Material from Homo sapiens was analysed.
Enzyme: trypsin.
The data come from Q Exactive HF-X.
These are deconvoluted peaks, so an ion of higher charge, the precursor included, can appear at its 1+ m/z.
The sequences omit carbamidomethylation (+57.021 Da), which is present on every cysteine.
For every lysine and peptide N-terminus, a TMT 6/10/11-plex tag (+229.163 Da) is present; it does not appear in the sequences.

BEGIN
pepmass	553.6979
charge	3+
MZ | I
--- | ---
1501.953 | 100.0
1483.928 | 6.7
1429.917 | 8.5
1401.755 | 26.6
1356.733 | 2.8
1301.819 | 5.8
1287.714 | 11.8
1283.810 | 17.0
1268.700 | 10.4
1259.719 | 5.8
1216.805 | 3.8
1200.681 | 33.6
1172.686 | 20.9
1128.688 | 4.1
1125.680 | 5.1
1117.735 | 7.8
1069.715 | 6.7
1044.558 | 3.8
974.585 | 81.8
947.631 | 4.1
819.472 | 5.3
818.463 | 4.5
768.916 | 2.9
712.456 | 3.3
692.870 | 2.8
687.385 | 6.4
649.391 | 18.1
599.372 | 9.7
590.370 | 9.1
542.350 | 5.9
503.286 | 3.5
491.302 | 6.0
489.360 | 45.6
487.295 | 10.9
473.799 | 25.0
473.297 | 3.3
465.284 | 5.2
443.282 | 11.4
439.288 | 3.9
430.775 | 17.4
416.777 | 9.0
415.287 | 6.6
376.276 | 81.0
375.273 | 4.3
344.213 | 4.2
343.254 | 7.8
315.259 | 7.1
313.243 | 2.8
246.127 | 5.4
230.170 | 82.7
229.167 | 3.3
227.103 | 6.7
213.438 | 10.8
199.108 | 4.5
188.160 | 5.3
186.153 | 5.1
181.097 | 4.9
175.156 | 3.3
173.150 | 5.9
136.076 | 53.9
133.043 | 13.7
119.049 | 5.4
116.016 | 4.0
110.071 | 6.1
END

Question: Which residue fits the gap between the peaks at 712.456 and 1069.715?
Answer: The step is 357.259; lysine (K) with a TMT 6/10/11-plex tag has residue mass 357.258 and matches it.

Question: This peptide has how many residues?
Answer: Its length is 10 residues.

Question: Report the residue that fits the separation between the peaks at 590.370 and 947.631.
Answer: Delta = 357.261; match: lysine (K) with a TMT 6/10/11-plex tag (residue mass 357.258).

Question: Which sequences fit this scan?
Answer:
1. GGVVGIKVDK: near certain, 99%

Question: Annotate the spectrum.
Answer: 230.170 -> whole tag, 344.213 -> b2, 376.276 -> y1, 415.287 -> a3, 443.282 -> b3, 473.297 -> y2-H2O, 491.302 -> y2, 542.350 -> b4, 590.370 -> y3, 599.372 -> b5, 712.456 -> b6, 947.631 -> y4, 1069.715 -> b7, 1117.735 -> y6, 1216.805 -> y7, 1283.810 -> b9

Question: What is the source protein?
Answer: Fructose-bisphosphate aldolase A (ALDOA, P04075), residues 102 to 111.

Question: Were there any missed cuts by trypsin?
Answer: 1: after K7.